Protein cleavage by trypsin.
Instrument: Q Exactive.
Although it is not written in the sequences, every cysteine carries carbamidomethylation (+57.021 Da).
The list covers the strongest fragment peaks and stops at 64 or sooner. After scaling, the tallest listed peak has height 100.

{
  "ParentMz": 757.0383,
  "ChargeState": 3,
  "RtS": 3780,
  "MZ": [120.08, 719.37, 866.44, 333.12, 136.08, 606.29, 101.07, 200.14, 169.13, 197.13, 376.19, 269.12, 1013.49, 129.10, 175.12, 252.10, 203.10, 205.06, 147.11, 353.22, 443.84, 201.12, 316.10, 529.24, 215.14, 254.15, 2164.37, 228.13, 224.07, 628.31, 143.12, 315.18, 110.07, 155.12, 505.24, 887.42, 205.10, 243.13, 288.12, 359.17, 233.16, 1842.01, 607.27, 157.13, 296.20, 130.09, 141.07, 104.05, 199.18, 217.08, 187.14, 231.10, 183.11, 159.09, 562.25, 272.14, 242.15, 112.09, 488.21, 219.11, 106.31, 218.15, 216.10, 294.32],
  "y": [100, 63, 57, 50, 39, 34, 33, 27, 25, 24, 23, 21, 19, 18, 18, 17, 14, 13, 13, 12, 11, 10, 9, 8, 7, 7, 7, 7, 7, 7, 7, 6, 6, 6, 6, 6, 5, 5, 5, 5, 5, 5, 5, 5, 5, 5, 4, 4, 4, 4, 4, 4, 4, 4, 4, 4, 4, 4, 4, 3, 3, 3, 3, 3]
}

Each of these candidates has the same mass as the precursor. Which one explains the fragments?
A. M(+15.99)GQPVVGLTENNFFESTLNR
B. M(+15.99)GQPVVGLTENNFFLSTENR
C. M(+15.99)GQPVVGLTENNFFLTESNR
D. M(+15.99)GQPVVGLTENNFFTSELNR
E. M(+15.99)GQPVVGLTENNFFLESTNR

C, that is, M(+15.99)GQPVVGLTENNFFLTESNR. Looking at matched b and y ions, we get 8 for A, 9 for B, 11 for C, 8 for D and 9 for E.

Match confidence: near certain, 99%
Assignments:
101.07,Imm-Q
104.05,Imm-M
112.09,Imm-R-NH3
120.08,Imm-F
141.07,b2-CH4SO
169.13,internal PV-CO
175.12,y1
187.14,internal LT-CO
197.13,internal PV
203.10,internal TE-CO
205.06,b2
215.14,internal LT
217.08,internal ES
231.10,internal TE
269.12,b3-CH4SO
272.14,y2-NH3
296.20,internal PVV
316.10,b3-NH3
333.12,b3
353.22,internal PVVG
359.17,y3-NH3
376.19,y3
488.21,y4-NH3
505.24,y4
529.24,b5
606.29,y5
628.31,b6
719.37,y6
866.44,y7
1013.49,y8